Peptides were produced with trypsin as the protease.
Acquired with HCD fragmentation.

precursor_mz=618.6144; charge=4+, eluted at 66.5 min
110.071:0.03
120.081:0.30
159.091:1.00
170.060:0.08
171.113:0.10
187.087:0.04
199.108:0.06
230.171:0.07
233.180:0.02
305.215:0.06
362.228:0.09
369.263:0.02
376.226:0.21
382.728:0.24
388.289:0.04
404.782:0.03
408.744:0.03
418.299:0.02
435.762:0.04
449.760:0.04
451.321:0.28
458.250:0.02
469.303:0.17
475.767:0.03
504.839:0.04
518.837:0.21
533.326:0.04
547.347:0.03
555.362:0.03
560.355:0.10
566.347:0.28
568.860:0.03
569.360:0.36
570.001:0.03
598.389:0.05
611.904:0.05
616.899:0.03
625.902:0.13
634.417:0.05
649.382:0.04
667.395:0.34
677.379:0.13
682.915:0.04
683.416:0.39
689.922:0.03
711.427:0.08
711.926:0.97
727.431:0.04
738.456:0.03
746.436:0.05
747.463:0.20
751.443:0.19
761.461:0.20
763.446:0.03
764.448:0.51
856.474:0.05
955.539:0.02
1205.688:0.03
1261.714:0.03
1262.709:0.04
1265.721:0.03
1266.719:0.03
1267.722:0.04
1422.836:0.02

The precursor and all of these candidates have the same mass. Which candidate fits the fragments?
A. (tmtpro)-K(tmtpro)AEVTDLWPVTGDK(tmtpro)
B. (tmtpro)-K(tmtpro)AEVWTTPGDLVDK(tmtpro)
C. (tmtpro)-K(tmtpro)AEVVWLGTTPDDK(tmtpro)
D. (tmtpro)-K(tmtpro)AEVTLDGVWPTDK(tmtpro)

D
The b and y ions that match come to 8 for A, 7 for B, 6 for C and 16 for D.

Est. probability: 99%
Fragment assignments: 159.091 = Imm-W, 171.113 = internal PT-CO, 199.108 = internal PT, 305.215 = intact tag, 369.263 = b_1^2, 382.728 = y_4^2, 404.782 = b_2^2, 451.321 = y_1, 469.303 = b_3^2, 475.767 = y_5^2, 518.837 = b_4^2, 560.355 = b_5-H2O^2, 566.347 = y_2, 569.360 = b_5^2, 616.899 = b_6-H2O^2, 625.902 = b_6^2, 649.382 = y_3-H2O, 667.395 = y_3, 683.416 = b_7^2, 711.926 = b_8^2, 746.436 = y_4-H2O, 761.461 = b_9^2, 764.448 = y_4, 1422.836 = b_8